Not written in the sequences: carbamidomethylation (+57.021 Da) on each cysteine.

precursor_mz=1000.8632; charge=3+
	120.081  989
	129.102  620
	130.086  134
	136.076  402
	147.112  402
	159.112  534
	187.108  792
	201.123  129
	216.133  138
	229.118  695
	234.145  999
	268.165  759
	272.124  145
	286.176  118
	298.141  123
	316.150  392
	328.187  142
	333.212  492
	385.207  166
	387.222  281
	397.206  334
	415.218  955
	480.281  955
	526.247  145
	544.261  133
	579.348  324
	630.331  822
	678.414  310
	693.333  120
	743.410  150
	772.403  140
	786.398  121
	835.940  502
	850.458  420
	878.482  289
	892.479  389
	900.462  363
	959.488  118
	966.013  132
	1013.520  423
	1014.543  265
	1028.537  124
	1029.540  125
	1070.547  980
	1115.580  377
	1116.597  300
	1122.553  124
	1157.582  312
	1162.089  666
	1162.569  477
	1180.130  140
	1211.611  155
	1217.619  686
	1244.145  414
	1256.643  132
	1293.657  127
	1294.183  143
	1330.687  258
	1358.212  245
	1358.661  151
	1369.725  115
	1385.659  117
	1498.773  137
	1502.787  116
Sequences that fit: {"VSVEVEKPREELFQLFGYGDVVFVSK": 0.99}
Molecular formula: C140H214N32O41; Calculated mass: 2999.5644 Da; Precursor error: +1.1 ppm; Matched intensity: 75%; Backbone bonds with an ion: 16 of 25; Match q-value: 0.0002; Protein match: Ketohexokinase (KHK, P50053); Location: 168-193; Taxon: Homo sapiens; Stretches of unproven order: V1-S2, E6-K7, P8-Q14, G19-D20
Identified fragments:
	120.081  989 "imm(F)"
	129.102  620 "y1-H2O"
	130.086  134 "y1-NH3"
	136.076  402 "imm(Y)"
	147.112  402 "y1"
	159.112  534 "a2"
	187.108  792 "b2"
	201.123  129 "internal-VE-CO"
	216.133  138 "y2-H2O"
	229.118  695 "internal-VE"
	234.145  999 "y2"
	268.165  759 "b3-H2O"
	272.124  145 "internal-GDV"
	286.176  118 "b3"
	298.141  123 "internal-SVE-H2O"
	316.150  392 "internal-SVE"
	328.187  142 "internal-VEV"
	333.212  492 "y3"
	385.207  166 "?"
	387.222  281 "a4"
	397.206  334 "b4-H2O"
	415.218  955 "b4"
	480.281  955 "y4"
	526.247  145 "?"
	544.261  133 "?"
	579.348  324 "y5"
	630.331  822 "?"
	678.414  310 "y6"
	693.333  120 "?"
	743.410  150 "?"
	772.403  140 "?"
	786.398  121 "?"
	835.940  502 "b14++"
	850.458  420 "y8"
	878.482  289 "?"
	892.479  389 "b15++"
	900.462  363 "?"
	959.488  118 "?"
	966.013  132 "b16++"
	1013.520  423 "y9"
	1014.543  265 "?"
	1028.537  124 "?"
	1029.540  125 "?"
	1070.547  980 "y10"
	1115.580  377 "y19++"
	1116.597  300 "?"
	1122.553  124 "?"
	1157.582  312 "?"
	1162.089  666 "b20++"
	1162.569  477 "?"
	1180.130  140 "?"
	1211.611  155 "b21++"
	1217.619  686 "y11"
	1244.145  414 "y21++"
	1256.643  132 "?"
	1293.657  127 "?"
	1294.183  143 "?"
	1330.687  258 "y12"
	1358.212  245 "y23++"
	1358.661  151 "?"
	1369.725  115 "?"
	1385.659  117 "?"
	1498.773  137 "?"
	1502.787  116 "?"

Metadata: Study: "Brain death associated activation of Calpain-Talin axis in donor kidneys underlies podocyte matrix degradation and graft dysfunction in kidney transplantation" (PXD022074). Sample origin: Homo sapiens. The digest was prepared with trypsin. Spectra from Q Exactive HF.